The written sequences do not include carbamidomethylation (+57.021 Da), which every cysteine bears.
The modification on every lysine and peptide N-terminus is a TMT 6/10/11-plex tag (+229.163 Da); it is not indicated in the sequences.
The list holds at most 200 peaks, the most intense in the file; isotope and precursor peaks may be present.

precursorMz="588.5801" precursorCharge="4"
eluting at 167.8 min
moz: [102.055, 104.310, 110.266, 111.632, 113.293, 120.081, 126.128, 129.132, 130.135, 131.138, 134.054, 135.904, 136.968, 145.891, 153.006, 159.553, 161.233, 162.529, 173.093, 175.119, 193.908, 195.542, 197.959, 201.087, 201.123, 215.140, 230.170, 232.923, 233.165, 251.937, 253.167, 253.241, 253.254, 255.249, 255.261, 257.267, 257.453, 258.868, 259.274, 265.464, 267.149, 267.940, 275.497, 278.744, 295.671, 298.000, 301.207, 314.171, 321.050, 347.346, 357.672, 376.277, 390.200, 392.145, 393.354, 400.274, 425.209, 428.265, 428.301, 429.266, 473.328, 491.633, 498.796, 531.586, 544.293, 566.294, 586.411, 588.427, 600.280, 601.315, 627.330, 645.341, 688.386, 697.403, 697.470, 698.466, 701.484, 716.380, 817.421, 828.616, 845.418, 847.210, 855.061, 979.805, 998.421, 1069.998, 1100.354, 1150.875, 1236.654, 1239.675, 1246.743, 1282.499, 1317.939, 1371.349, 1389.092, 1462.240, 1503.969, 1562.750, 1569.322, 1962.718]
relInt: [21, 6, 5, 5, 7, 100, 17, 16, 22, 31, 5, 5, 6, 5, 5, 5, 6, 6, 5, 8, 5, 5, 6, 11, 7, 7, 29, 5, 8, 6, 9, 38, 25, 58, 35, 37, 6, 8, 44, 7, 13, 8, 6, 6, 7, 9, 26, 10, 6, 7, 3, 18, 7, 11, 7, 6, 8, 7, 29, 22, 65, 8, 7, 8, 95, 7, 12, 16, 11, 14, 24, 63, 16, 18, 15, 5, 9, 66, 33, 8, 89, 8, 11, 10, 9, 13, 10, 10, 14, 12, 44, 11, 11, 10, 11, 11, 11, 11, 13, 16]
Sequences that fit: {"AQDTAELFFEDIRLPK": "99%"}
PTMs: only the fixed ones; Chemical formula: C102[13C]8H173N23[15N]2O31; Calculated monoisotopic mass: 2350.2938 Da; Error: -1.1 ppm; Intensity explained: 53%; Cleavages seen: 12 of 15; Protein's organism: Mytilus galloprovincialis; Order not fixed by the main ion series: F9-D11, I12-R13
Ions assigned:
102.055	imm(E)
120.081	imm(F)
126.128	tag reporter
129.132	tag reporter
130.135	tag reporter
131.138	tag reporter
173.093	internal-TA
201.087	internal-AE
230.170	cleaved tag
301.207	b1+
314.171	internal-AEL
376.277	y1+
390.200	internal-ELF
392.145	internal-FED
428.301	y5++
429.266	b2+
473.328	y2+
544.293	b3+
586.411	y3+
627.330	b4-H2O+
645.341	b4+
688.386	a5+
697.403	y9++
716.380	b5+
817.421	a6+
845.418	b6+
1246.743	y8+

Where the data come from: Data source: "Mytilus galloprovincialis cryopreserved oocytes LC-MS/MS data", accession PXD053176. Source species: Mytilus galloprovincialis. Experimental condition: material: oocytes; multiplexed conditions: seawater control, DMSO 1.5 M, ethylene glycol 1.5 M, each cryoprotectant with flash freezing or monitored slow freezing; fraction: 5. Peptides were produced with trypsin as the protease. Analysis was carried out on LTQ Orbitrap Elite.